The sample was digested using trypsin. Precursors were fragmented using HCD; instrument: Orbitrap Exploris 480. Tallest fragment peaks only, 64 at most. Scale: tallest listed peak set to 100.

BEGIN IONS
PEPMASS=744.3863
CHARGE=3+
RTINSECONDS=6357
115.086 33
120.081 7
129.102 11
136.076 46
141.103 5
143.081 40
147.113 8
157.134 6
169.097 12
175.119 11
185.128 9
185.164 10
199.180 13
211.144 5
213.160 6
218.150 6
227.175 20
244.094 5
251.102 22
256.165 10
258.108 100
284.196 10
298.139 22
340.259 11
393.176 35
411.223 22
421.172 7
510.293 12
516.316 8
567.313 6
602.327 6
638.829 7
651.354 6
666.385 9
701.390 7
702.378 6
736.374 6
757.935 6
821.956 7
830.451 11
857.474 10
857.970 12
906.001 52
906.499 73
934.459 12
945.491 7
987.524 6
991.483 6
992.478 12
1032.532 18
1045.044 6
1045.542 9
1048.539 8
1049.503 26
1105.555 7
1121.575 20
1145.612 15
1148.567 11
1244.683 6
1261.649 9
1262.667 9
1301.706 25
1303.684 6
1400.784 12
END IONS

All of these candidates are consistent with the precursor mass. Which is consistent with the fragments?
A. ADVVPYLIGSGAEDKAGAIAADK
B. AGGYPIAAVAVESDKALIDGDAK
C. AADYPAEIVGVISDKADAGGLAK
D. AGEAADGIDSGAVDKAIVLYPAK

Best fit: C

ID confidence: very strong
Assigned peaks:
  147.113 y1
  218.150 y2
  516.316 y6
  702.378 y8
  945.491 y10
  1032.532 y11
  1145.612 y12
  1244.683 y13
  1301.706 y14
  651.354 y14^2+
  1400.784 y15
  821.956 y17^2+
  857.474 y18^2+
  906.001 y19^2+
  987.524 y20^2+
  1045.044 y21^2+
  143.081 b2
  258.108 b3
  421.172 b4
  129.102 y1-H2O
  115.086 a2
  393.176 a4
  141.103 int PA-CO
  157.134 int LA-CO
  169.097 int PA
  185.128 int LA
  185.164 int IV-CO
  213.160 int IV
  244.094 int DAG
  256.165 int VGV
  298.139 int PAE
  411.223 int PAEI
  510.293 int PAEIV
  567.313 int PAEIVG
  136.076 Y immonium
  857.970 y18^2+ isotope
  906.499 y19^2+ isotope
  1045.542 y21^2+ isotope
Probable co-eluting peptide: IILVDGEFAGAINR, charge 2, m/z 744.42; its peaks: y1 175.119, b2 227.175, b3 340.259, y10 1049.503, y11 1148.567, y12 1261.649